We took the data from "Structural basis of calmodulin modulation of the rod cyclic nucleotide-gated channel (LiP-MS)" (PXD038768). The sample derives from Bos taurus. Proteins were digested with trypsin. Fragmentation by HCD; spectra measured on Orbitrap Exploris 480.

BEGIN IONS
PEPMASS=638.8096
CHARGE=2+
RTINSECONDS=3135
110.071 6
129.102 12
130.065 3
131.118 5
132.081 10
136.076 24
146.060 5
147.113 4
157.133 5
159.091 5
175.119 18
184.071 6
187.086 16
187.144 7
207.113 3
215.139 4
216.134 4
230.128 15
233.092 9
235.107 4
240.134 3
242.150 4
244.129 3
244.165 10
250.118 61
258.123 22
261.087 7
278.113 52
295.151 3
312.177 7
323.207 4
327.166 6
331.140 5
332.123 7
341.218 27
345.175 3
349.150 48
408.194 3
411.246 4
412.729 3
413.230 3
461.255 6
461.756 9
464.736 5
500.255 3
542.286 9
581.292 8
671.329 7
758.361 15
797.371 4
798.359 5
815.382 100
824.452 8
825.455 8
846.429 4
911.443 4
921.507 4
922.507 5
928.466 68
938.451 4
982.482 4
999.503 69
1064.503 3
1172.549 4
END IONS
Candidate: NYALGSEMVHR
ID confidence: high, 99%
PTMs: none
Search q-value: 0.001
Protein's organism: Bos taurus
Measured neutral mass: 1275.605 Da
Order taken from the database: N1-Y2
Annotated peaks: y1 = 175.119; y2 = 312.177; y3 = 411.246; y4 = 542.286; y5 = 671.329; y6 = 758.361; y7 = 815.382; y7++ = 408.194; y8 = 928.466; y8++ = 464.736; y9 = 999.503; y9++ = 500.255; b2 = 278.113; b3 = 349.150; y2-NH3 = 295.151; y5-H2O++ = 327.166; y7-H2O = 797.371; y7-NH3 = 798.359; y8-NH3 = 911.443; y9-NH3 = 982.482; b2-NH3 = 261.087; b3-H2O = 331.140; b3-NH3 = 332.123; a2 = 250.118; internal-YA-CO = 207.113; internal-YA = 235.107; internal-ALG = 242.150; imm. H = 110.071; imm. Y = 136.076